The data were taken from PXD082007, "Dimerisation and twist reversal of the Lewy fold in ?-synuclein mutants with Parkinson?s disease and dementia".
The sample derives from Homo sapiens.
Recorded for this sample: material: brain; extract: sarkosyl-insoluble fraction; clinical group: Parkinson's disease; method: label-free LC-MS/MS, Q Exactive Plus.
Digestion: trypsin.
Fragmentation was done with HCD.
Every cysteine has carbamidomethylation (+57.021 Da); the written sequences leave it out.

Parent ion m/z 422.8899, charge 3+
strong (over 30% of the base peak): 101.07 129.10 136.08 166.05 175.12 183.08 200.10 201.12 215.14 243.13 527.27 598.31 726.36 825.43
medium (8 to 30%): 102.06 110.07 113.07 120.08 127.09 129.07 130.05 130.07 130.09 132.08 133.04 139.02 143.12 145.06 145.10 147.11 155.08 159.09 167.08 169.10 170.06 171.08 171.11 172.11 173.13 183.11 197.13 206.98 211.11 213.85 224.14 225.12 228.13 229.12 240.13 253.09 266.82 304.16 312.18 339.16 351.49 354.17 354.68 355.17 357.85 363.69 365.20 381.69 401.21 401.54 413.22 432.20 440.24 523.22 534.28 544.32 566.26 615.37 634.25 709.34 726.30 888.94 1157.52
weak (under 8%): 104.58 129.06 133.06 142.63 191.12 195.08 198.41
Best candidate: AQLEVQASQHR [99%]
PTMs: none | Chemical formula: C52H87N19O18 | Mass error: +0.2 ppm | Explained intensity: 42% | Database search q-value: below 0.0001 | Protein match: CAP-Gly domain-containing linker protein 2 (CLIP2, Q9UDT6) | Species: Homo sapiens | Order not shown by the fragments: A1-Q2, L3-E4
Fragment annotation: 101.07 (imm(Q)), 102.06 (imm(E)), 110.07 (imm(H)), 172.11 (a2), 175.12 (y1), 183.08 (b2-NH3), 200.10 (b2), 312.18 (y2), 354.68 (y6-H2O++), 355.17 (y6-NH3++), 363.69 (y6++), 413.22 (y7++), 440.24 (y3), 527.27 (y4), 534.28 (y9++), 598.31 (y5), 709.34 (y6-NH3), 726.36 (y6), 825.43 (y7)